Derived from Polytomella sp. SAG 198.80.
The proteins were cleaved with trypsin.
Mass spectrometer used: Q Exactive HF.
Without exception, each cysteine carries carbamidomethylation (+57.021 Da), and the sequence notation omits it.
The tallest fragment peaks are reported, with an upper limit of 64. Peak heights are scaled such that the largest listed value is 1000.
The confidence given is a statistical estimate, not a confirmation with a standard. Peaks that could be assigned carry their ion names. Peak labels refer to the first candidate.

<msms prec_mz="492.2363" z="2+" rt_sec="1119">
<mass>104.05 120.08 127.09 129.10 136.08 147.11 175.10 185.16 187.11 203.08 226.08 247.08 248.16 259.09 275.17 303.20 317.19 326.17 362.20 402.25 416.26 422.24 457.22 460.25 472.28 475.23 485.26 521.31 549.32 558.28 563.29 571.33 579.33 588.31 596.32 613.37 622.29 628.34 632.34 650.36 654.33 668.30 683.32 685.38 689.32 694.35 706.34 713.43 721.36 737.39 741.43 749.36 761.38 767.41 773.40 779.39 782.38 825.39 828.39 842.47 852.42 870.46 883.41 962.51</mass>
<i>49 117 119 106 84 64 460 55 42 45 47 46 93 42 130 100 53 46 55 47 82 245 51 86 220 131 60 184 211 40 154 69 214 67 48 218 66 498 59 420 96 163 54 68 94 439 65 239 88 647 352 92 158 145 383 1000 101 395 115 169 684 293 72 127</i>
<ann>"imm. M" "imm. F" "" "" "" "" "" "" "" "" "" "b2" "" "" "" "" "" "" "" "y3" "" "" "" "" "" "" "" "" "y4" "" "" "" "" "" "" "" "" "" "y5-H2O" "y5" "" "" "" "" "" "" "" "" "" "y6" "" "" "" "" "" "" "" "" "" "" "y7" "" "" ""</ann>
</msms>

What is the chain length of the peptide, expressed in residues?
Length: 8 residues.

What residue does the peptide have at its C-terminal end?
Arginine (R)

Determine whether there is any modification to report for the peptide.
None to report.

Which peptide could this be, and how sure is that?
MDSTFLNR
P(correct): 99%
Close rivals: nothing close

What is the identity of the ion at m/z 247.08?
What appears at m/z 247.08 is b2, namely the first 2 residues (MD), charge 1+.

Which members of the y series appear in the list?
y3, y4, y5, y6 and y7.

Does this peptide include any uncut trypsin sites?
No, none.